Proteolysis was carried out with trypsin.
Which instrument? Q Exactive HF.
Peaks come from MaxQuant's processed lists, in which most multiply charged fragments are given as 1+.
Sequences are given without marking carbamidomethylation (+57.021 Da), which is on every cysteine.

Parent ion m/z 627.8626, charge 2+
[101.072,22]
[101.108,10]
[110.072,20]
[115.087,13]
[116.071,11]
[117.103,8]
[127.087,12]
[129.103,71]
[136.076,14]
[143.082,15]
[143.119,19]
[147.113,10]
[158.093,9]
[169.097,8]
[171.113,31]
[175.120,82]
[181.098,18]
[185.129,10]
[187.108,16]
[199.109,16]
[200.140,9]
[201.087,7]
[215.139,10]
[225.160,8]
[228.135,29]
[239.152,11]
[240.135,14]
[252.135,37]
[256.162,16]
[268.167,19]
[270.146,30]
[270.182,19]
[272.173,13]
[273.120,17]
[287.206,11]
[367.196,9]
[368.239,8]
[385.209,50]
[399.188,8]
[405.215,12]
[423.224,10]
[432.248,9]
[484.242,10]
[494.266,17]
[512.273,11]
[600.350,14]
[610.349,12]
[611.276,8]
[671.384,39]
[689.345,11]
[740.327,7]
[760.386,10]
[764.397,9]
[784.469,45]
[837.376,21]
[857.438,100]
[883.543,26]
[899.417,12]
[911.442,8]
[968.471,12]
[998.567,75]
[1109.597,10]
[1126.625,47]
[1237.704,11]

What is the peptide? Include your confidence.
KQDVLANLTPR (99%)

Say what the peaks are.
ion	m/z
immonium Q	101.072
a1+	101.108
y1-NH3+	158.093
y1+	175.120
b2-H2O+	239.152
b2-NH3+	240.135
y2+	272.173
y5+	600.350
y6+	671.384
y7+	784.469
y8+	883.543
y9+	998.567
y10-NH3+	1109.597
y10+	1126.625

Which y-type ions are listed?
y1, y2, y5, y6, y7, y8, y9 and y10.

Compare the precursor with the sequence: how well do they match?
m/z calculated: 627.8619. Resulting error: +1.2 ppm.

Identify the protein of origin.
Transcriptional regulatory protein DegU (degU12, A0ABY3Z5P9), residues 149 to 159.